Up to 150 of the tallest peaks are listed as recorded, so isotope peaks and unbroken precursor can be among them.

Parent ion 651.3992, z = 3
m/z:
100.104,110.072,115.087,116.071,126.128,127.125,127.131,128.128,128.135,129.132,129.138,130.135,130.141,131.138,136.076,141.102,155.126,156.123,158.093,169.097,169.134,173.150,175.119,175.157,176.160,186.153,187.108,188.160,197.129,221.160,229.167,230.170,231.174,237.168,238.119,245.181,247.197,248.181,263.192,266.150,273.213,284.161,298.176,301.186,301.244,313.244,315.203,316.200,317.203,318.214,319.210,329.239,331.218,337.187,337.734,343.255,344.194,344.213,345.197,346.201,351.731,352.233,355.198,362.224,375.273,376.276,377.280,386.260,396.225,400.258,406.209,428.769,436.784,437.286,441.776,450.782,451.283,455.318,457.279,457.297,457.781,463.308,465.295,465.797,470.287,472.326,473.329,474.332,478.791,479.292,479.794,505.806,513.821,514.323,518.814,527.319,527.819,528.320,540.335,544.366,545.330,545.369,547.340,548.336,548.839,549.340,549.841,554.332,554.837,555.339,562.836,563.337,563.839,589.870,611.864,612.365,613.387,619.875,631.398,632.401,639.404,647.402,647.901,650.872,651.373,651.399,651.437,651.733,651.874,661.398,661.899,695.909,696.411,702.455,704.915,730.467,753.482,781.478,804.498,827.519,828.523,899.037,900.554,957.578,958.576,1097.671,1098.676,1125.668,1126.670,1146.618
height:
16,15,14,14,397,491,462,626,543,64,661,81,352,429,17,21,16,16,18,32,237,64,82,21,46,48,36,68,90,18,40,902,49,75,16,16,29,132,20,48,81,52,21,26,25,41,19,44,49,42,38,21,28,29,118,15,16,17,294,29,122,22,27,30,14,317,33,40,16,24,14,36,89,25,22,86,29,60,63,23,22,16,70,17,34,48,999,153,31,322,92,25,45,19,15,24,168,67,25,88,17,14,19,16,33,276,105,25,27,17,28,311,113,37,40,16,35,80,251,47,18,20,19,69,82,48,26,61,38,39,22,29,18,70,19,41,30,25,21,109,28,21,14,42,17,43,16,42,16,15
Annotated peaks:
- y1, 376.276
- y2, 473.329
- y2++, 237.168
- y3, 544.366
- y4, 631.398
- y4++, 316.200
- y5, 730.467
- y6, 827.519
- y12++, 804.498
- b1, 345.197
- b2, 702.455
- b2++, 351.731
- b3++, 400.258
- b4, 900.554
- b4++, 450.782
- b5, 957.578
- b5++, 479.292
- b6++, 527.819
- b7, 1125.668
- b7++, 563.337
- b8++, 611.864
- b9++, 661.398
- b10++, 704.915
- y2-H2O, 455.318
- y4-H2O, 613.387
- b4-H2O++, 441.776
- b5-H2O++, 470.287
- b6-H2O++, 518.814
- b7-H2O++, 554.332
- b10-H2O++, 695.909
- a1, 317.203
- a7, 1097.671
- precursor+++, 651.399
- PA-CO internal, 141.102
- PA internal, 169.097
- PV-CO internal, 169.134
- VS internal, 187.108
- PV internal, 197.129
- PAP internal, 266.150
- PVS internal, 284.161
- APVS internal, 355.198
- intact tag, 230.170
- tag reporter, 126.128
- tag reporter, 127.125
- tag reporter, 127.131
- tag reporter, 128.128
- tag reporter, 128.135
- tag reporter, 129.132
- tag reporter, 129.138
- tag reporter, 130.135
- tag reporter, 130.141
- tag reporter, 131.138
- intact tag M+1, 231.174
- b1 M+1, 346.201
- b2++ M+1, 352.233
- y1 M+1, 377.280
- b4++ M+1, 451.283
- y2 M+1, 474.332
- b5++ M+1, 479.794
- b6++ M+1, 528.320
- y3 M+1, 545.369
- b7-H2O++ M+1, 554.837
- b7-H2O++ M+2, 555.339
- b7++ M+1, 563.839
- b8++ M+1, 612.365
- y4 M+1, 632.401
- precursor+++ M+1, 651.733
- b9++ M+1, 661.899
- b10-H2O++ M+1, 696.411
- y6 M+1, 828.523
- b5 M+1, 958.576
- a7 M+1, 1098.676
- b7 M+1, 1126.670
Assignment: [+229.1629]-DK[+229.1629]PTGPAPVSAPK[+229.1629]
Assignment confidence: very strong, 99%
Mods: a TMT 6/10/11-plex tag on the N-terminus, a TMT 6/10/11-plex tag on K2 and a TMT 6/10/11-plex tag on K13 | Chemical formula: C80[13C]12H153N18[15N]3O24 | Theoretical neutral mass: 1951.1711 Da | Mass error: +2.4 ppm | Intensity explained: 78% | Cleavages seen: 12 of 12 | Protein: Uncharacterized protein (EMIHUDRAFT_435983, R1EGS2) | Precursor neutral mass: 1951.176 Da

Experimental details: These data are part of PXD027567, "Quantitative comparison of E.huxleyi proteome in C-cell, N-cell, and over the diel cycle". Origin (species): Emiliania huxleyi. Quantitative TMT proteomics of whole-cell Emiliania huxleyi proteome over a 24 hour light/dark cycle, and comparing calcifying C-cells with non-calcifying N-cells. The design samples time points across the diel cycle. Digestion: trypsin. Spectra were recorded on Q Exactive HF using HCD fragmentation.